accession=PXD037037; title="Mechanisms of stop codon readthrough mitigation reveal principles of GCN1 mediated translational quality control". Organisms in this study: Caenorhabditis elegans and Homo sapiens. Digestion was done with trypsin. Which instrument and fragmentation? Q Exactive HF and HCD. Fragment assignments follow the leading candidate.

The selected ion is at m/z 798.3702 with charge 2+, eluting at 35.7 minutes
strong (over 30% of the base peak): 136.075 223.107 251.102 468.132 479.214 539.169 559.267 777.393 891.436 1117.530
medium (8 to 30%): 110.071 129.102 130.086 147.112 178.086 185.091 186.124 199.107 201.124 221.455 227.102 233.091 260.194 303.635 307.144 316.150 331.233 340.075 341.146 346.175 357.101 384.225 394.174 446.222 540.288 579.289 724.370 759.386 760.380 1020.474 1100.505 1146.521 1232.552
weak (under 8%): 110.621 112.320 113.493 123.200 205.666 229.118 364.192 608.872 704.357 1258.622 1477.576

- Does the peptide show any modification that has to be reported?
  Modified: yes (carbamidomethylation on K10 and carbamidomethylation on C12).

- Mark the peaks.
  [(147.112, "y(1)"), (307.144, "y(2)"), (394.174, "y(3)"), (579.289, "y(4)"), (777.393, "y(6)"), (891.436, "y(7)"), (446.222, "y(7)^2+"), (1020.474, "y(8)"), (1117.530, "y(9)"), (559.267, "y(9)^2+"), (1232.552, "y(10)"), (251.102, "b(2)"), (364.192, "b(3)"), (479.214, "b(4)"), (129.102, "y(1)-H2O"), (130.086, "y(1)-NH3"), (759.386, "y(6)-H2O"), (1100.505, "y(9)-NH3"), (233.091, "b(2)-H2O"), (346.175, "b(3)-H2O"), (223.107, "a(2)"), (199.107, "PT internal"), (201.124, "SL internal"), (227.102, "PE internal"), (229.118, "LD internal"), (316.150, "SLD internal"), (341.146, "PEN internal"), (384.225, "PTK[+57.0215] internal"), (136.075, "immonium Y")]

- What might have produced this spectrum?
  YSLDPENPTK[+57.0215]SC[+57.0215]K
Probability: 90%
Other candidates: none close

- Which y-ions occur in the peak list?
  y1, y2, y3, y4, y6, y7, y8, y9 and y10.

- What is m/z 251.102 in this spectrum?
  The ion b(2) gives the peak at m/z 251.102; it corresponds to the first 2 residues (YS), charge 1+.

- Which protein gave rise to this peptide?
  Large ribosomal subunit protein uL22 (RPL17, P18621, Homo sapiens), residues 4 to 16.

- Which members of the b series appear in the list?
  b2, b3 and b4.